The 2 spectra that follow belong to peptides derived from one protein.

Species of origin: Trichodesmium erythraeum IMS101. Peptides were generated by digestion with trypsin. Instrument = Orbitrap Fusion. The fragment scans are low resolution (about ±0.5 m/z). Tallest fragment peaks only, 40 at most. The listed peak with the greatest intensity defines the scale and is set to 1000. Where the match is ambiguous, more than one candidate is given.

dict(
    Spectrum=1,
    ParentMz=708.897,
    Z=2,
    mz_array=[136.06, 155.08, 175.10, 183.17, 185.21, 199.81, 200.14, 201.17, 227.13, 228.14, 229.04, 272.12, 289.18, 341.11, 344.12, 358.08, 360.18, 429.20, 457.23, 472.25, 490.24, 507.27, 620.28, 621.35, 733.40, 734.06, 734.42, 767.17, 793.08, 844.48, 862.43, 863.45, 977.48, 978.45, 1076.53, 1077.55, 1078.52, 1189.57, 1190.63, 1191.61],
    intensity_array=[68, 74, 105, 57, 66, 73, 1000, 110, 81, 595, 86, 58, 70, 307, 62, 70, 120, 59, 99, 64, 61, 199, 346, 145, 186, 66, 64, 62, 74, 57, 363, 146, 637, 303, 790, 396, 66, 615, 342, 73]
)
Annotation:
175.10 y1 +R
289.18 y3 +GG
360.18 y4 +A
507.27 y5 +F
620.28 y6 +L
733.40 y7 +I
862.43 y8 +E
977.48 y9 +D
1076.53 y10 +V
1189.57 y11 +I
228.14 b2 +NI
341.11 b3 +I
272.12 y3-NH3
490.24 y5-NH3
844.48 y8-H2O
200.14 a2
621.35 y6 M+1
863.45 y8 M+1
978.45 y9 M+1
1077.55 y10 M+1
1190.63 y11 M+1
What it could be:
1. NIIVDEILFAGGR 99%

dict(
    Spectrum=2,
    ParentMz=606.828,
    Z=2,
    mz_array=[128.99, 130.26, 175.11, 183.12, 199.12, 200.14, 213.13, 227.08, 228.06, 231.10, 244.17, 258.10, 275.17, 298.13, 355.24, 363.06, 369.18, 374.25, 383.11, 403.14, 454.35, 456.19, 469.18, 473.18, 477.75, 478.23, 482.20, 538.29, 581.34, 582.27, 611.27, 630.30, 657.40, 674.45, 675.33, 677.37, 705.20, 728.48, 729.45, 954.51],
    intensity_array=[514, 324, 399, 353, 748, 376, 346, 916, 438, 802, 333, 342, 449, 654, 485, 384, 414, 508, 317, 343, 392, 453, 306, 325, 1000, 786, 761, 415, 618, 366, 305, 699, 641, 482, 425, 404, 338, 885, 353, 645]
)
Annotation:
275.17 y2 +QK
374.25 y3 +V
473.18 y4 +V
657.40 y6 +AL
728.48 y7 +A
954.51 y9 +PE
477.75 y9(2+)
231.10 a2
729.45 y7 M+1
What it could be:
1. EEPEAALVVQK 99%

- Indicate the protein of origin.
  Pyridine nucleotide-disulphide oxidoreductase dimerisation region (Tery_3348, Q10Z74).

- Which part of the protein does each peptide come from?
  EEPEAALVVQK (208-218), NIIVDEILFAGGR (251-263).

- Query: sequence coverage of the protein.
  A total of 24 of 473 residues (5%).